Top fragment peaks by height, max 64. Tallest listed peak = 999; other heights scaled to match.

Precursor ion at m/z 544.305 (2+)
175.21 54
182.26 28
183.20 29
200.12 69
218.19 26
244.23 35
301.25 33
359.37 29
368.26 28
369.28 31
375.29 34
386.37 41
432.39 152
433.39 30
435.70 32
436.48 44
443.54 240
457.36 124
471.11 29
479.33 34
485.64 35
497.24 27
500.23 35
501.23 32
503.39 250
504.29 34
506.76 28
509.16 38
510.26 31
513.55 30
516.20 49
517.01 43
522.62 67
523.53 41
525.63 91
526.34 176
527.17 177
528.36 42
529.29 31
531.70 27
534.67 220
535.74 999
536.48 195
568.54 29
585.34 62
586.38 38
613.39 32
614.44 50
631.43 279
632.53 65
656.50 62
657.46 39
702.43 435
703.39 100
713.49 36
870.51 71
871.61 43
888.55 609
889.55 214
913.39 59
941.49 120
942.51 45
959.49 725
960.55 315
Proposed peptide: KAWAQAGTVR
How sure: 0.99
Other candidates: none in contention
Modifications: none
Chemical formula: C48H78N16O13
Matched intensity: 70%
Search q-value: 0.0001
Precursor neutral mass: 1086.595 Da
Annotation: [(175.21, "y1"), (182.26, "b2-H2O"), (183.20, "b2-NH3"), (200.12, "b2"), (368.26, "b3-H2O"), (369.28, "b3-NH3"), (375.29, "y3"), (386.37, "b3"), (432.39, "y4"), (433.39, "y4 M+1"), (457.36, "b4"), (503.39, "y5"), (504.29, "y5 M+1"), (535.74, "precursor-H2O²⁺"), (585.34, "b5"), (613.39, "y6-H2O"), (614.44, "y6-NH3"), (631.43, "y6"), (632.53, "y6 M+1"), (656.50, "b6"), (702.43, "y7"), (703.39, "y7 M+1"), (713.49, "b7"), (870.51, "y8-H2O"), (888.55, "y8"), (889.55, "y8 M+1"), (941.49, "y9-H2O"), (959.49, "y9"), (960.55, "y9 M+1")]

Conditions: Organisms in this study: Bathymodiolus thermophilus and Bathymodiolus azoricus. The sample: material: gill tissue. The proteins underwent trypsin digestion. The fragment scans are low resolution (about ±0.5 m/z).